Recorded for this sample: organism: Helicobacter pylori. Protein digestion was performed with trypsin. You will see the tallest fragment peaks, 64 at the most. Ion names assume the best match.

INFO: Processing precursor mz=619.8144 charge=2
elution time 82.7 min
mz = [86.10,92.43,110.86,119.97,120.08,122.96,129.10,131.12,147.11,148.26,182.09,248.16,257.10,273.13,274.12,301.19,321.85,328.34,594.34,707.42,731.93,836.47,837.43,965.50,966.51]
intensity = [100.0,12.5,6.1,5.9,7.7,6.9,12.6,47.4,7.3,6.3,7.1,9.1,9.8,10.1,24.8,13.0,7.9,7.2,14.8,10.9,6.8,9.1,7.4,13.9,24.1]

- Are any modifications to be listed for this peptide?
  Yes. Modification list: carbamidomethylation on C2.

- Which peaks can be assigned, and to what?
  147.11 [y1 +K], 594.34 [y5], 707.42 [y6 +I], 836.47 [y7 +E], 965.50 [y8 +E], 274.12 [b2 +LC[Carbamidomethyl]], 129.10 [y1-H2O], 86.10 [imm L/I], 120.08 [imm F]

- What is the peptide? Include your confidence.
  1. LC[Carbamidomethyl]EEISGFRK (99%)

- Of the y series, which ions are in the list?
  y1, y5, y6, y7 and y8.

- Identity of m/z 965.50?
  You are looking at y8 at m/z 965.50, which corresponds to the last 8 residues (EEISGFRK), charge 1+.

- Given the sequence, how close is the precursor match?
  The calculated value is m/z 619.8135, and the resulting error is +1.4 ppm.

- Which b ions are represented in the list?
  b2.